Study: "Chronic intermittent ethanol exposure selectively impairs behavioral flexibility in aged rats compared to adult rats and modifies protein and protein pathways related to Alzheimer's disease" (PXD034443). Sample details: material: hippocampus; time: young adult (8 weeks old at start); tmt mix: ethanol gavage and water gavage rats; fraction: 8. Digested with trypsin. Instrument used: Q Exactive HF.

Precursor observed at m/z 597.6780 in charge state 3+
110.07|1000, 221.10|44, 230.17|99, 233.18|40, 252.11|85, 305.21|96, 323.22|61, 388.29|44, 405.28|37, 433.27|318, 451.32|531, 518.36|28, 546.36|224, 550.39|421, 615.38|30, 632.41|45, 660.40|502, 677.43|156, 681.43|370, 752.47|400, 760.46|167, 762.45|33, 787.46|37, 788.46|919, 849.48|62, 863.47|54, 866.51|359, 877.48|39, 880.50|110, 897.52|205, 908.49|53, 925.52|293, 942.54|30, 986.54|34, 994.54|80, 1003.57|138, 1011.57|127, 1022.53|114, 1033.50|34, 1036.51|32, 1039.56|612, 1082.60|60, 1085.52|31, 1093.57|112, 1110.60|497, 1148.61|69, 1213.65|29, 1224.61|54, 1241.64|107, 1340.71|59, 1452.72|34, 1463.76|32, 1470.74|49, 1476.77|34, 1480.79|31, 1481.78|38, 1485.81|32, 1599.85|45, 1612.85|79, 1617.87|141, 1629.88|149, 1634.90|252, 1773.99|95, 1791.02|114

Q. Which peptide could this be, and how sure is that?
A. [+304.2071]-QLNQHNAMVK[+304.2071]
Match probability: 0.99

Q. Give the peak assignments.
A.
110.07  imm H
252.11  internal HN
305.21  whole tag
405.28  a1
433.27  b1
451.32  y1
518.36  a2
546.36  b2
550.39  y2
632.41  a3
660.40  b3
681.43  y3
752.47  y4
760.46  a4
788.46  b4
849.48  y5-17
866.51  y5
897.52  a5
908.49  b5-17
925.52  b5
986.54  y6-17
1003.57  y6
1011.57  a6
1022.53  b6-17
1039.56  b6
1082.60  a7
1093.57  b7-17
1110.60  b7
1213.65  a8
1224.61  b8-17
1241.64  b8
1340.71  b9
1791.02  parent

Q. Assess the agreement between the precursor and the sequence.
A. Theoretical m/z = 597.6779, thus error = +0.2 ppm.

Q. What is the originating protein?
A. MAM domain-containing glycosylphosphatidylinositol anchor protein 1 (Mdga1, P85171), residues 683 to 692 (other genes whose proteins hold it: 1).

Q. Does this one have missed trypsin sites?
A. Missed cleavages: none.

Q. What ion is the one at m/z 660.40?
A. m/z 660.40, ion b3, the first 3 residues (QLN), charge 1+.